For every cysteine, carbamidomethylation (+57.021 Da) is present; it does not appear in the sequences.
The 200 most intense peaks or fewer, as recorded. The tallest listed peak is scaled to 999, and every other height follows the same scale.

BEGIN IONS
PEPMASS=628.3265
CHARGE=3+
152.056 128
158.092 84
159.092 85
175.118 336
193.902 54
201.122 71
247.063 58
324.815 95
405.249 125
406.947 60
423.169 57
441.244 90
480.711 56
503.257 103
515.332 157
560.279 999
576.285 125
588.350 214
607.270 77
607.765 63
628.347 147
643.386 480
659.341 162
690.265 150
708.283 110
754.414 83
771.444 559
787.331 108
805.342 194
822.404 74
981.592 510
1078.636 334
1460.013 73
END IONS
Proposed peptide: TGFGTDEPPPIQQQVLR - probable
Elemental formula: C83H131N23O27
Mass error: -0.4 ppm
Bond coverage: 7 of 16
Source protein: Mediator of RNA polymerase II transcription subunit 4 (mdt-4, Q23523)
Location: 230-246
Taxon: Caenorhabditis elegans
Order not shown by the fragments: T1-E7, P10-I11, Q14-L16
Labelled peaks: y6+ (771.44), y8+ (981.59), y5+ (643.39), y1+ (175.12), y9+ (1078.64), y10++ (588.35), b8+ (805.34), y4+ (515.33), b7-H2O+ (690.27), internal PPPI (405.25), b7+ (708.28), b8-H2O+ (787.33), y1-NH3+ (158.09), y6-NH3+ (754.41)

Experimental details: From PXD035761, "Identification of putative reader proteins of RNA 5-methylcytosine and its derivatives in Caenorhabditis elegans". Species sampled: Caenorhabditis elegans. Sample conditions: material: whole worm lysate, RNA bait pulldown; time: gravid adult; medium: NGM plates with E. coli HB101. Protein cleavage by trypsin. Spectrometer: Q Exactive. Charge deconvolution was applied to those fragments whose charge was readable.